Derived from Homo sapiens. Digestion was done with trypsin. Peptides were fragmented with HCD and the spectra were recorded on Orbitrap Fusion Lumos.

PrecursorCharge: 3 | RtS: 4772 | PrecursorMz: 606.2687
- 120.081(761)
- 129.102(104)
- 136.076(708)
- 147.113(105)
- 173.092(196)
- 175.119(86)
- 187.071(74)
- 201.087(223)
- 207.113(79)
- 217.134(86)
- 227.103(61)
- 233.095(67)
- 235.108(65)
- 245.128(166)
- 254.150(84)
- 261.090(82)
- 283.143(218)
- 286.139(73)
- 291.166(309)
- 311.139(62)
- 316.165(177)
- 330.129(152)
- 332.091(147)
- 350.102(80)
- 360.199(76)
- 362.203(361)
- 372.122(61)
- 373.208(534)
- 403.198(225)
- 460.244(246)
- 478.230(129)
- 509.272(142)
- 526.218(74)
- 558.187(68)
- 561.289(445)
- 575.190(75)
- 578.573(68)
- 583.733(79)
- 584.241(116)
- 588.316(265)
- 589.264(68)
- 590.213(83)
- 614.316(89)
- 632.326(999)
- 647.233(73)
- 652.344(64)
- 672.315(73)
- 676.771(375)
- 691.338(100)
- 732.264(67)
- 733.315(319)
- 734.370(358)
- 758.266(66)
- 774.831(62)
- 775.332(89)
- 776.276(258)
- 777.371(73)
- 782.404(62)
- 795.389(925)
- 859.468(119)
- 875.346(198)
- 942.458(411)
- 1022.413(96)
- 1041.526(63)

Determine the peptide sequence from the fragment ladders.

The precursor appears at m/z 606.2687 with charge 3+; its neutral mass is 1815.784 Da.

Reading from the C-terminal end, the y series starts at water plus a proton (19.018):
y1 147.113: +128.095 = K
y3 373.208: +226.095 = a gap (could be E + P, in either order)
y4 460.244: +87.036 = S
y5 561.289: +101.045 = T
y6 632.326: +71.037 = A
y7 795.389: +163.063 = Y
y8 942.458: +147.069 = F
y9 1041.526: +99.068 = V
Difference between MH+ and the last y ion: 775.27 = an unresolved gap

The b series goes from the N-terminus, and its starting value is a proton (1.007):
b2 201.087: +200.080 = a gap (could be A + E, in either order)
b3 330.129: +129.042 = E
b5 590.213: +260.084 = a gap (could be E + M, in either order)
b6 647.233: +57.020 = G
b7 776.276: +129.043 = E
b8 875.346: +99.070 = V
b9 1022.413: +147.067 = F

What the steps support is [200.080 Da]E[260.084 Da]GEVFYATS[226.095 Da]K; they leave the rest open.

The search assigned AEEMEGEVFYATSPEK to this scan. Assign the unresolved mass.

AE weighs 200.080, for the gap of 200.080.
ME weighs 260.083, for the gap of 260.084.
PE weighs 226.095, for the gap of 226.095.
Whole peptide: calculated 1815.787 Da, measured 1815.784.

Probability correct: 0.99
Peak annotations: 120.081 = F immonium, 129.102 = y1-H2O, 136.076 = Y immonium, 147.113 = y1, 173.092 = a2, 187.071 = internal-EG, 201.087 = b2, 207.113 = internal-YA-CO, 227.103 = internal-PE, 233.095 = internal-EM-CO, 235.108 = internal-YA, 261.090 = internal-EM, 283.143 = internal-FY-CO, 286.139 = internal-GEV, 311.139 = internal-FY, 330.129 = b3, 373.208 = y3, 460.244 = y4, 561.289 = y5, 590.213 = b5, 614.316 = y6-H2O, 632.326 = y6, 647.233 = b6, 758.266 = b7-H2O, 776.276 = b7, 777.371 = y7-H2O, 795.389 = y7, 875.346 = b8, 942.458 = y8, 1022.413 = b9, 1041.526 = y9